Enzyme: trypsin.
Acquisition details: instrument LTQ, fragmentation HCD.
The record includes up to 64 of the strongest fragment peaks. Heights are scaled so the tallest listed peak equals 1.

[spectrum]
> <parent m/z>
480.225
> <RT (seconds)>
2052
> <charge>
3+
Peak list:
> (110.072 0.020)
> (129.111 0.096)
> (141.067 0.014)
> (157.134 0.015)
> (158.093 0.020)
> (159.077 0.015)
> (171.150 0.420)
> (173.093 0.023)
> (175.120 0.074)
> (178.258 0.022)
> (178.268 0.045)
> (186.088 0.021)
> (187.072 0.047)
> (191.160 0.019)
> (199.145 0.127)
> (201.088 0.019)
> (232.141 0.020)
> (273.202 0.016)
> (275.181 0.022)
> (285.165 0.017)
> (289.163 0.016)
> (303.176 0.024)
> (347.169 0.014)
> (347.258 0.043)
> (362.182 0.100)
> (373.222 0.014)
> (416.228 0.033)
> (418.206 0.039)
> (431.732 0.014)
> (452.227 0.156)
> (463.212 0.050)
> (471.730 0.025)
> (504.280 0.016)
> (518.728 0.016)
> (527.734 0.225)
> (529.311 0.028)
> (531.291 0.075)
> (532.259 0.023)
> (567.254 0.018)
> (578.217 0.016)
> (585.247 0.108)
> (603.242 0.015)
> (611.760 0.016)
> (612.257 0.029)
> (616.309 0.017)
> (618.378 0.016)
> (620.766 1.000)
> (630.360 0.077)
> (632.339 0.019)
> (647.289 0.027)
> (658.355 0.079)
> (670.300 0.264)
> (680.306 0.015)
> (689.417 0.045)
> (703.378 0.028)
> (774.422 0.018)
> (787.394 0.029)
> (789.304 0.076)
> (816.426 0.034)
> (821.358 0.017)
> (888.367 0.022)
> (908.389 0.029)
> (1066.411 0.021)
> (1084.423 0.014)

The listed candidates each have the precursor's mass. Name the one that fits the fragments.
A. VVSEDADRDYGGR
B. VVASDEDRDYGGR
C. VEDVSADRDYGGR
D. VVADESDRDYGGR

The answer is D. A count of matched b and y ions gives 9 for A, 10 for B, 7 for C and 12 for D.

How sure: 99%
Marked peaks:
| m/z | ion |
|---|---|
| 175.12 | y1 |
| 232.14 | y2 |
| 289.16 | y3 |
| 452.23 | y4 |
| 567.25 | y5 |
| 362.18 | y6 2+ |
| 463.21 | y8 2+ |
| 527.73 | y9 2+ |
| 585.25 | y10 2+ |
| 620.77 | y11 2+ |
| 670.30 | y12 2+ |
| 199.15 | b2 |
| 158.09 | y1-NH3 |
| 821.36 | y7-NH3 |
| 908.39 | y8-NH3 |
| 518.73 | y9-H2O 2+ |
| 611.76 | y11-H2O 2+ |
| 612.26 | y11-NH3 2+ |
| 171.15 | a2 |
| 159.08 | int. AD-CO |
| 187.07 | int. AD |